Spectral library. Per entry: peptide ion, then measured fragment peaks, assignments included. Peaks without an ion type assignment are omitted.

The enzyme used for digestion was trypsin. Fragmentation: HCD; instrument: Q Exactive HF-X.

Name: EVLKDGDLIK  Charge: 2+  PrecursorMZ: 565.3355
129.1041(100) (y1-H2O)
201.1260(95) (a2)
147.1147(89) (y1)
556.3309(80) (precursor-H2O 2+)
130.0881(53) (y1-NH3)
660.3647(44) (y6)
229.1214(44) (b2)
788.4617(40) (y7)
901.5485(40) (y8)
451.2778(28) (y8 2+)
642.3528(23) (b6)
545.3364(19) (y5)
284.1642(19) (b5-H2O 2+)
242.1893(18) (y2-H2O)
260.2006(17) (y2)
373.2849(16) (y3)
394.7351(14) (y7 2+)
870.4731(13) (b8)
401.1722(12) (int DGDL)
211.1104(12) (b2-H2O)
739.3743(11) (b7-H2O)
852.4556(10) (b8-H2O)
500.8135(10) (y9 2+)
757.3759(9) (b7)
Confidence: 99%